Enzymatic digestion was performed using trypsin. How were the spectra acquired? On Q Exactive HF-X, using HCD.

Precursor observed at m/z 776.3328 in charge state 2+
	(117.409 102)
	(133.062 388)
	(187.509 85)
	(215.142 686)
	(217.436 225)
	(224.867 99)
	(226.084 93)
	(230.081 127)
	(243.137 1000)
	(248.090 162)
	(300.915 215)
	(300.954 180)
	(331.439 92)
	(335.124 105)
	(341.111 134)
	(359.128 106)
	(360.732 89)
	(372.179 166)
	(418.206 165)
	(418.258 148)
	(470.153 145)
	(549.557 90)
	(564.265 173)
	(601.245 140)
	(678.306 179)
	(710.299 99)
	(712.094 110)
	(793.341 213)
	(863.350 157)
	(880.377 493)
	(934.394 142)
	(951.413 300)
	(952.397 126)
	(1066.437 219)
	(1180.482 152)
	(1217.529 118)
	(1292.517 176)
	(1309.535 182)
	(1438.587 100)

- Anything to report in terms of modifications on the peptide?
  No, nothing to report.

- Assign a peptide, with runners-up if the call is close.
  IEENDASDNKTSDN (very strong)

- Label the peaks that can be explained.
  133.06  y1
215.14  a2
230.08  y2-H2O
243.14  b2
248.09  y2
335.12  y3
372.18  b3
564.27  y5
601.25  b5
678.31  y6
710.30  b13^2+
793.34  y7
863.35  y8-NH3
880.38  y8
934.39  y9-NH3
951.41  y9
1066.44  y10
1180.48  y11
1217.53  b11
1292.52  y12-NH3
1309.54  y12
1438.59  y13

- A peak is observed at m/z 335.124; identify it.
  The ion observed at m/z 335.124 is y3. It represents the last 3 residues (SDN), charge 1+.

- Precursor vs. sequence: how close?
  The m/z should be 776.3239 in theory, so the error is +11.5 ppm.

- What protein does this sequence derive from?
  Uncharacterized protein (KII88_09540, A0AB35G1T8, Leuconostoc gelidum), residues 152 to 165.

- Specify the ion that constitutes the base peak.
  The ion at m/z 243.137 is b2, corresponding to the first 2 residues (IE), charge 1+.